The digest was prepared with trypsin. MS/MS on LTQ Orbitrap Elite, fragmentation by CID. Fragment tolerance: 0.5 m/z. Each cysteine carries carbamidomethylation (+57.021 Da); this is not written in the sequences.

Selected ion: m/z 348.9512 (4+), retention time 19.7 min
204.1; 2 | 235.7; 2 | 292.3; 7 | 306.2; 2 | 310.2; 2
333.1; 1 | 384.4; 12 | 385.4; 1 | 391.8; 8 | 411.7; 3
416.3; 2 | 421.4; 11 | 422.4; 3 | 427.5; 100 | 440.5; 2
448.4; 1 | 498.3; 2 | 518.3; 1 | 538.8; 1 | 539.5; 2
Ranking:
#1 IERVIYTGKEGK: 99%
Modifications: none; Bond coverage: 3 of 11; Neutral mass: 1391.776 Da; Order taken from the database: R3-I5, Y6-K12
Peak labels: 384.4 -> y10+++; 391.8 -> y7++; 421.4 -> y11-H2O+++; 427.5 -> y11+++